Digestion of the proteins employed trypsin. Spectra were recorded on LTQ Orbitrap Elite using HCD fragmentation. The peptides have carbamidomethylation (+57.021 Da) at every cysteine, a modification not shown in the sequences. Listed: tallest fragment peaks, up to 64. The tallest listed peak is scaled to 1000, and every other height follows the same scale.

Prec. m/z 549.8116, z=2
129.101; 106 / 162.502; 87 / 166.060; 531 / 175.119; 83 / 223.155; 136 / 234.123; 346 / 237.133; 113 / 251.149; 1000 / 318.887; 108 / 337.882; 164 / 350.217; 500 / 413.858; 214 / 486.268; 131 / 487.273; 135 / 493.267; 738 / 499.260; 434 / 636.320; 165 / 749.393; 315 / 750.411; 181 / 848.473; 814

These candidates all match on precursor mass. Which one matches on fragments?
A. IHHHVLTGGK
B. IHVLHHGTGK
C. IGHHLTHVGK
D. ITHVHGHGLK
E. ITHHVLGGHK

B fits best.

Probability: 99%
Labelled peaks:
m/z 499.260: y5
m/z 636.320: y6
m/z 848.473: y8
m/z 493.267: y9^2
m/z 251.149: b2
m/z 350.217: b3
m/z 129.101: y1-H2O
m/z 223.155: a2
m/z 237.133: int(HV)
m/z 487.273: int(HVLH)